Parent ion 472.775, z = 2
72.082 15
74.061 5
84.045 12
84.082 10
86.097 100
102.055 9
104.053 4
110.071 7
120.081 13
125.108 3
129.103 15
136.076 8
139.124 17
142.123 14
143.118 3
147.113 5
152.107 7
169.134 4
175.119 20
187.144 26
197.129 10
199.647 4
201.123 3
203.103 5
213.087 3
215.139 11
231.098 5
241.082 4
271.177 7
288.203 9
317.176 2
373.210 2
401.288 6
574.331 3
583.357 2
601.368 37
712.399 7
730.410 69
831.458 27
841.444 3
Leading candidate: LTEEAILR
Assignment confidence: 0.99
Mods: none; Molecular formula: C41H73N11O14; Residues the ladder does not order: E4-A5
Assigned peaks:
72.082 15 ?
74.061 5 immonium T
84.045 12 immonium E-H2O
84.082 10 ?
86.097 100 immonium L/I
102.055 9 immonium E
104.053 4 ?
110.071 7 ?
120.081 13 ?
125.108 3 ?
129.103 15 ?
136.076 8 ?
139.124 17 ?
142.123 14 ?
143.118 3 ?
147.113 5 ?
152.107 7 ?
169.134 4 ?
175.119 20 y1
187.144 26 a2
197.129 10 b2-H2O
199.647 4 ?
201.123 3 ?
203.103 5 int(TE-CO)
213.087 3 int(TE-H2O)
215.139 11 b2
231.098 5 int(TE)
241.082 4 ?
271.177 7 y2-NH3
288.203 9 y2
317.176 2 ?
373.210 2 ?
401.288 6 y3
574.331 3 ?
583.357 2 y5-H2O
601.368 37 y5
712.399 7 y6-H2O
730.410 69 y6
831.458 27 y7
841.444 3 ?

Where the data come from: Taxon: Schistosoma mansoni. Conditions of this sample: material: esophageal fragment; time: adult, 45 days after mouse infection. Digest: trypsin.